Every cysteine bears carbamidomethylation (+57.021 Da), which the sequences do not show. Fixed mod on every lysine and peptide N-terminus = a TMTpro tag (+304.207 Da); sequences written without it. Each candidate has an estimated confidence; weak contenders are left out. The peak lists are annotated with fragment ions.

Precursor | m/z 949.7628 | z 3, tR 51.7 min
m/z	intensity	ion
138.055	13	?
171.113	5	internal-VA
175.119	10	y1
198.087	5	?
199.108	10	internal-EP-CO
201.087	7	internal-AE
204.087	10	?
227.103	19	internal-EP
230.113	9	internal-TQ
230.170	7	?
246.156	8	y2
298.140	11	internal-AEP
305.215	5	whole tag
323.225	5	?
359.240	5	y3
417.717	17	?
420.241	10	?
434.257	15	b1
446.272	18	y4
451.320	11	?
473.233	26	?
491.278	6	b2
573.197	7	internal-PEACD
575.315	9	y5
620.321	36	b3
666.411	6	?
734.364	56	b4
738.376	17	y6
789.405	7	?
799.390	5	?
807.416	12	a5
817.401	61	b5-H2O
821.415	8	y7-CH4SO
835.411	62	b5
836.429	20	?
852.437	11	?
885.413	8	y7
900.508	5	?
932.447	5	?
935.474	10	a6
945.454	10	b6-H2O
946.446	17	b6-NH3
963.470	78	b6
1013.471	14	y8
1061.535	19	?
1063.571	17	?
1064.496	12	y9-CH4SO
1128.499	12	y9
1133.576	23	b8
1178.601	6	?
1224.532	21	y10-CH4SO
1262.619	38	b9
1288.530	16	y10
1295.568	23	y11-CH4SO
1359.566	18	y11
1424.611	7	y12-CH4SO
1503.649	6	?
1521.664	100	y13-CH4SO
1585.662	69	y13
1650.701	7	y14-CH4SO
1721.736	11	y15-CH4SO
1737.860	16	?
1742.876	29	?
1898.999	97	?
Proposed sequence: EGENTQVAEPEACDQM[+15.9949]YESLAR
Confidence in the match: 99%
Alternative assignments: none
PTMs: oxidation on M16
Calculated mass: 2846.2659 Da
Precursor error: +0.2 ppm
Share of listed intensity explained: 72%
Source protein: Ubiquinol-cytochrome-c reductase complex assembly factor 2 (Uqcc2, B5DFN3)
Residues: 41-62
Taxon: Rattus norvegicus
Order taken from the database: V7-A8, P10-E11

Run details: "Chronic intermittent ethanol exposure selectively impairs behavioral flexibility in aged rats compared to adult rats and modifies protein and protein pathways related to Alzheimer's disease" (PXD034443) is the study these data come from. The origin of the sample is Rattus norvegicus. The sample: material: hippocampus; time: young adult (8 weeks old at start); tmt mix: ethanol gavage and water gavage rats; fraction: 21. Protein cleavage by trypsin. Spectrometer: Q Exactive HF.